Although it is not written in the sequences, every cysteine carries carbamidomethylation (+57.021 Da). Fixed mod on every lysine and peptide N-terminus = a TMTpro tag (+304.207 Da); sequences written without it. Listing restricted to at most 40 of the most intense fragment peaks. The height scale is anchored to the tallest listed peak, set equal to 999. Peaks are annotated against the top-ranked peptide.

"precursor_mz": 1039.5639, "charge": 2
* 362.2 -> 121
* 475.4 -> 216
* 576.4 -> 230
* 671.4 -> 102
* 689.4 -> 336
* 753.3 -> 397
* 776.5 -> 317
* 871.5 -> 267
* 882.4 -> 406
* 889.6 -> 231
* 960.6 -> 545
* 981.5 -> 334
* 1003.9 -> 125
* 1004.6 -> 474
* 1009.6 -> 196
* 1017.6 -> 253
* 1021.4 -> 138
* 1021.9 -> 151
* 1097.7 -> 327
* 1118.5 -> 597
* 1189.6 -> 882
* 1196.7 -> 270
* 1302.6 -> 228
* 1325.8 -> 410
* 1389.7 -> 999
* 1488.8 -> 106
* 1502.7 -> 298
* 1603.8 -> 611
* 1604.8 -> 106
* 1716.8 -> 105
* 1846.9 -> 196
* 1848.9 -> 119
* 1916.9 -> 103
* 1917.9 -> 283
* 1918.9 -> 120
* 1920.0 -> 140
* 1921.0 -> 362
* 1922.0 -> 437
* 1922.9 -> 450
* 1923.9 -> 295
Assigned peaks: 362.2 is b1; 475.4 is b2; 576.4 is b3; 671.4 is b4-H2O; 689.4 is b4; 753.3 is y6; 776.5 is b5; 871.5 is b6-H2O; 882.4 is y7; 889.6 is b6; 960.6 is b7; 981.5 is y8; 1097.7 is b8; 1118.5 is y9; 1189.6 is y10; 1196.7 is b9; 1302.6 is y11; 1325.8 is b10; 1389.7 is y12; 1488.8 is b11; 1502.7 is y13; 1603.8 is y14; 1604.8 is y14 iso1; 1716.8 is y15; 1846.9 is b14
First choice: GITISIAHVEYQTEGR
ID confidence: near certain, 99%
PTMs: only the fixed ones
Chemical formula: C85[13C]7H149N23[15N]2O29
Mass error: +0.2 ppm
Cleavages seen: 12 of 15
Taxon: Streptomyces formicae
Measured neutral mass: 2077.113 Da
Residues the ladder does not order: Q12-E14, G15-R16

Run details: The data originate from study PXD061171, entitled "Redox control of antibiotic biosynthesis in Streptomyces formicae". The analysed material came from Streptomyces formicae. Conditions of this sample: material: whole-cell biomass; medium: SFM agar; time: 5 days growth. Protease: trypsin. Run on Orbitrap Eclipse, fragmented with CID. MS2 resolution: low (0.5 m/z tolerance).